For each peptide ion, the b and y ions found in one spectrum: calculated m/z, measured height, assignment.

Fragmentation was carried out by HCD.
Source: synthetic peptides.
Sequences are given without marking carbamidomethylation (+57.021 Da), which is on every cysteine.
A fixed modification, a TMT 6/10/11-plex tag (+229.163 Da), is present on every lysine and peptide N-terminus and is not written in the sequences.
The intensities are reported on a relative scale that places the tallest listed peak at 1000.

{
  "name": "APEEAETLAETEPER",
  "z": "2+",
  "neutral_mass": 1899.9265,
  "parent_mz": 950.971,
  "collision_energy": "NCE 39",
  "peaks": [[175.119, 500, "y1"], [301.207, 1000, "b1"], [304.162, 10, "y2"], [398.260, 30, "b2"], [401.214, 840, "y3"], [527.303, 150, "b3"], [530.257, 60, "y4"], [623.302, 10, "y11^2+"], [631.305, 270, "y5"], [656.345, 230, "b4"], [727.382, 140, "b5"], [752.344, 50, "y13^2+"], [760.347, 60, "y6"], [831.384, 140, "y7"], [856.425, 180, "b6"], [944.468, 90, "y8"], [957.473, 130, "b7"], [1045.516, 150, "y9"], [1070.557, 70, "b8"], [1141.594, 50, "b9"], [1174.559, 60, "y10"], [1245.596, 120, "y11"], [1270.636, 40, "b10"], [1371.684, 20, "b11"], [1374.638, 60, "y12"], [1500.727, 30, "b12"], [1503.681, 20, "y13"], [1600.734, 130, "y14"], [1726.822, 10, "b14"]]
}

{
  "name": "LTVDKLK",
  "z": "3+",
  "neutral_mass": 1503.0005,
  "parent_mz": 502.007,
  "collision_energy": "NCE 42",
  "peaks": [[343.254, 610, "b1"], [376.276, 920, "y1"], [423.812, 1000, "y3^2+"], [444.302, 390, "b2"], [481.326, 190, "y4^2+"], [489.360, 440, "y2"], [508.331, 140, "b5^2+"], [530.860, 180, "y5^2+"], [543.370, 180, "b3"], [564.873, 110, "b6^2+"], [581.384, 550, "y6^2+"], [658.397, 710, "b4"], [961.645, 80, "y4"]]
}

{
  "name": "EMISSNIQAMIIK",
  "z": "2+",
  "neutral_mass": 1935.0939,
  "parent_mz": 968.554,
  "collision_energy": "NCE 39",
  "peaks": [[359.213, 750, "b1"], [376.276, 1000, "y1"], [489.360, 620, "y2"], [490.253, 880, "b2"], [602.444, 330, "y3"], [603.337, 530, "b3"], [690.369, 310, "b4"], [733.484, 240, "y4"], [777.401, 180, "b5"], [804.521, 240, "y5"], [891.444, 550, "b6"], [932.580, 190, "y6"], [1004.528, 260, "b7"], [1045.664, 60, "y7"], [1132.587, 200, "b8"], [1159.707, 40, "y8"], [1203.624, 170, "b9"], [1246.739, 40, "y9"], [1333.771, 80, "y10"], [1334.665, 120, "b10"], [1446.855, 30, "y11"], [1447.749, 60, "b11"], [1560.833, 20, "b12"], [1577.896, 20, "y12"]]
}

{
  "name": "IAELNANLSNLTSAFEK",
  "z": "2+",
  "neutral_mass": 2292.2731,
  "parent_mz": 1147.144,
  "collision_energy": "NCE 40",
  "peaks": [[343.254, 580, "b1"], [376.276, 640, "y1"], [414.291, 450, "b2"], [505.318, 280, "y2"], [543.334, 1000, "b3"], [569.819, 10, "y8^2+"], [652.387, 340, "y3"], [656.418, 400, "b4"], [723.424, 210, "y4"], [770.461, 500, "b5"], [810.456, 290, "y5"], [841.498, 260, "b6"], [911.504, 300, "y6"], [955.541, 340, "b7"], [1024.588, 100, "y7"], [1068.625, 150, "b8"], [1155.657, 90, "b9"], [1225.663, 210, "y9"], [1269.700, 100, "b10"], [1338.747, 100, "y10"], [1382.784, 50, "b11"], [1452.790, 80, "y11"], [1483.832, 30, "b12"], [1523.827, 50, "y12"], [1637.870, 30, "y13"], [1641.901, 10, "b14"], [1750.954, 20, "y14"], [1951.033, 10, "y16"]]
}

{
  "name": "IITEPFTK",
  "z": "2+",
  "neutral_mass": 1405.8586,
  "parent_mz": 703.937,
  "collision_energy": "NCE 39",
  "peaks": [[343.254, 930, "b1"], [361.226, 10, "y4^2+"], [376.276, 310, "y1"], [456.338, 450, "b2"], [477.323, 240, "y2"], [557.386, 280, "b3"], [624.392, 70, "y3"], [686.429, 490, "b4"], [721.445, 1000, "y4"], [783.481, 30, "b5"], [850.487, 110, "y5"], [930.550, 40, "b6"], [951.535, 220, "y6"], [1031.597, 30, "b7"], [1064.619, 220, "y7"]]
}

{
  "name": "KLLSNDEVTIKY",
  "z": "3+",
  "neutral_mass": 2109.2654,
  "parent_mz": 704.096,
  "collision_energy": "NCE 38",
  "peaks": [[182.081, 40, "y1"], [294.218, 190, "b1^2+"], [350.760, 290, "b2^2+"], [407.302, 290, "b3^2+"], [450.818, 140, "b4^2+"], [507.839, 120, "b5^2+"], [539.339, 490, "y2"], [565.353, 1000, "b6^2+"], [587.428, 100, "b1"], [629.874, 700, "b7^2+"], [652.423, 210, "y3"], [679.408, 210, "b8^2+"], [700.512, 50, "b2"], [729.932, 130, "b9^2+"], [753.471, 380, "y4"], [786.474, 20, "b10^2+"], [813.596, 40, "b3"], [852.539, 110, "y5"], [900.628, 20, "b4"], [981.582, 80, "y6"], [1014.671, 20, "b5"], [1096.609, 30, "y7"], [1129.698, 50, "b6"], [1210.652, 20, "y8"], [1258.741, 60, "b7"], [1297.684, 30, "y9"], [1357.809, 20, "b8"]]
}

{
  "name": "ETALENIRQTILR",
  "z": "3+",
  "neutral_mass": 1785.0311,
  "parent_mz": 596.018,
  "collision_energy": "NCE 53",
  "peaks": [[175.119, 1000, "y1"], [201.147, 10, "y3^2+"], [288.203, 130, "y2"], [359.213, 440, "b1"], [401.287, 70, "y3"], [460.260, 640, "b2"], [502.335, 90, "y4"], [507.314, 20, "y8^2+"], [531.298, 780, "b3"], [578.830, 50, "b8^2+"], [630.393, 90, "y5"], [642.859, 10, "b9^2+"], [644.382, 260, "b4"], [773.424, 150, "b5"], [887.467, 70, "b6"], [1000.551, 30, "b7"]]
}

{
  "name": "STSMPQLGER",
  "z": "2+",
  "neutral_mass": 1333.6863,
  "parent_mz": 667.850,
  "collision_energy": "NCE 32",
  "peaks": [[175.119, 760, "y1"], [304.162, 30, "y2"], [317.202, 260, "b1"], [361.183, 80, "y3"], [418.250, 130, "b2"], [474.267, 70, "y4"], [505.282, 290, "b3"], [602.326, 20, "y5"], [636.322, 1000, "b4"], [699.378, 440, "y6"], [733.375, 30, "b5"], [830.419, 130, "y7"], [861.434, 500, "b6"], [917.451, 220, "y8"], [974.518, 230, "b7"], [1018.499, 320, "y9"], [1031.539, 110, "b8"], [1160.582, 330, "b9"]]
}

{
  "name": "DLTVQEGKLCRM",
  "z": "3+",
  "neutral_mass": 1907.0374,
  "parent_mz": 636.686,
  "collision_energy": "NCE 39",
  "peaks": [[150.058, 30, "y1"], [306.159, 70, "y2"], [345.197, 1000, "b1"], [458.281, 490, "b2"], [466.190, 80, "y3"], [497.280, 320, "y6^2+"], [559.329, 950, "b3"], [579.274, 50, "y4"], [625.831, 80, "y8^2+"], [658.397, 400, "b4"], [665.393, 270, "b8^2+"], [675.365, 40, "y9^2+"], [721.935, 70, "b9^2+"], [725.889, 60, "y10^2+"], [782.431, 150, "y11^2+"], [786.456, 190, "b5"], [801.950, 110, "b10^2+"], [915.498, 120, "b6"], [972.520, 50, "b7"], [993.554, 100, "y6"], [1122.596, 40, "y7"], [1250.655, 80, "y8"], [1450.771, 40, "y10"]]
}

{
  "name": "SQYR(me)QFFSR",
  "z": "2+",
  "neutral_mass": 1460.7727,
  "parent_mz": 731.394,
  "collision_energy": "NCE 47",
  "peaks": [[175.119, 1000, "y1"], [262.151, 180, "y2"], [317.202, 560, "b1"], [389.724, 100, "b4^2+"], [409.219, 100, "y3"], [445.261, 920, "b2"], [556.288, 100, "y4"], [608.324, 420, "b3"], [684.346, 90, "y5"], [778.441, 50, "b4"]]
}